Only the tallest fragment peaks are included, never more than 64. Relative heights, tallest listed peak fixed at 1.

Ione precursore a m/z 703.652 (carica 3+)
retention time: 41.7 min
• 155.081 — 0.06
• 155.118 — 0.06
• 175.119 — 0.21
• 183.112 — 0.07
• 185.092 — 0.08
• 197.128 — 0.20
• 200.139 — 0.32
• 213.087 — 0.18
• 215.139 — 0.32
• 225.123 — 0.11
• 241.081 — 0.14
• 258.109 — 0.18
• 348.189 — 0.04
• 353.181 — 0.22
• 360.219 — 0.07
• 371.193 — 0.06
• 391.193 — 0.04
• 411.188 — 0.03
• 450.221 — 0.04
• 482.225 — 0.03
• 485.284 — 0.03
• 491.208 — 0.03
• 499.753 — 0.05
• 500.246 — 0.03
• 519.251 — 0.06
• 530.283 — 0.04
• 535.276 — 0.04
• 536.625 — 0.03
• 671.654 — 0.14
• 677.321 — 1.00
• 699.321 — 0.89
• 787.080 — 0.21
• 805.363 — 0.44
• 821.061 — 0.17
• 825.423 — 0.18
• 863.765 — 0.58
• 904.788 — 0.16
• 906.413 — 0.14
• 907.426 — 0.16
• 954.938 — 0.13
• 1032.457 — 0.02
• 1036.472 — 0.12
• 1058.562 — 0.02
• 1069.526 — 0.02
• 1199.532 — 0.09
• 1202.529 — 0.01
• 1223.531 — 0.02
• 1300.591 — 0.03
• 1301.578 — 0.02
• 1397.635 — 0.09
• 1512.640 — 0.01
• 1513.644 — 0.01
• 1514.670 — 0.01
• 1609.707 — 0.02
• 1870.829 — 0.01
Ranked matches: {"EIQEPDPTYEEKMQTDR": "99%"}
PTMs: none; Molecular formula: C88H137N23O35S; Matched intensity: 39%; Bond coverage: 10 of 16; Organism: Mus musculus; Observed mass: 2107.934 Da; Order not shown by the fragments: E1-Q3, P5-D6, E11-M13, T15-D16
Ion assignments: 175.12 [y1], 215.14 [a2], 225.12 [b2-H2O], 353.18 [b3-H2O], 371.19 [b3], 391.19 [y3], 411.19 [int. PDPT], 482.23 [b4-H2O], 519.25 [y4], 699.32 [y11++], 805.36 [y13++], 907.43 [y7], 1036.47 [y8], 1199.53 [y9], 1202.53 [b10], 1300.59 [y10], 1397.64 [y11], 1609.71 [y13]

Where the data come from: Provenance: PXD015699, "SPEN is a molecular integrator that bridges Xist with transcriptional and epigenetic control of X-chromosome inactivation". Organism: Mus musculus. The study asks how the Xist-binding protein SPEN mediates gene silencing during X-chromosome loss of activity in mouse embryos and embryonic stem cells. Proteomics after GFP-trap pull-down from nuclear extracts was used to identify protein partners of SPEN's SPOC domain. The sample: material: nuclear extract; extract: GFP-trap immunoprecipitate. Cleaved with trypsin. Fragmentation was carried out by HCD, with Q Exactive HF-X as the instrument.